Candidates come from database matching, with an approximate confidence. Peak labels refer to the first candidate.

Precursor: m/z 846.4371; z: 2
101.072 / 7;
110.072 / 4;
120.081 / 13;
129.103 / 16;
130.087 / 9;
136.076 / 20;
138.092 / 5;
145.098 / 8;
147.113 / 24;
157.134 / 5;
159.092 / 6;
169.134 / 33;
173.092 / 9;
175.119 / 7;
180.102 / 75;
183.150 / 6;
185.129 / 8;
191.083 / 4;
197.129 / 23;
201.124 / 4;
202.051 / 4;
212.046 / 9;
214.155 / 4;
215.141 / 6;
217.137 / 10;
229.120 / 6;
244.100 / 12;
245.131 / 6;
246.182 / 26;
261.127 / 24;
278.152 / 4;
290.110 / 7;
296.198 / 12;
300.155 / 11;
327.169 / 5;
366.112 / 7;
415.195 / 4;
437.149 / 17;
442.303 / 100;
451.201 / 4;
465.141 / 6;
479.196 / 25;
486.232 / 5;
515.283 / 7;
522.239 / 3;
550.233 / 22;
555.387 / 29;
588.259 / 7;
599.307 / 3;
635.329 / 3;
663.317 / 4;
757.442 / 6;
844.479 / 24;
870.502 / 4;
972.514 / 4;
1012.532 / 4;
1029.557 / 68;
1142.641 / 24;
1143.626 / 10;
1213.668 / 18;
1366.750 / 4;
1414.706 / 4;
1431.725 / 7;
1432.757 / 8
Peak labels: 101.07 Imm-Q; 129.10 y1-18; 130.09 y1-17; 147.11 y1; 157.13 int. AL-28; 159.09 Imm-W; 185.13 int. AL; 197.13 b2-64; 201.12 int. DL-28; 229.12 int. DL; 246.18 y2; 261.13 b2; 296.20 int. PVV; 366.11 int. M[+15.9949]W[+31.9898]; 415.20 b3-64; 437.15 int. M[+15.9949]W[+31.9898]A; 442.30 y4; 451.20 a3; 479.20 b3; 486.23 b4-64; 515.28 y10^2+; 522.24 a4; 550.23 b4; 555.39 y5; 663.32 b5; 757.44 y7; 844.48 y8; 1012.53 y10-17; 1029.56 y10; 1142.64 y11; 1213.67 y12
Rank 1: LM[+15.9949]W[+31.9898]ALGQSSDLPVVK
Confidence: 0.90
Runners-up: none
Modifications: oxidation on M2 and dioxidation on W3 | Molecular formula: C75H122N18O24S | Error: -0.2 ppm | Share of listed intensity explained: 63% | Cleavages seen: 10 of 14 | From protein: L-asparaginase 1 (ansA, P26900) | Position in protein: 302-316 | Observed mass: 1690.860 Da | Residues whose order the peaks leave open: L1-M2, G6-Q7, S9-D10, P12-V13

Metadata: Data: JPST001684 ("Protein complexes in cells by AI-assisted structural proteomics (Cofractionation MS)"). Source organism: Bacillus subtilis subsp. subtilis str. 168. Sample conditions: strain: 168. Peptides were generated by digestion with trypsin. Instrument = Q Exactive.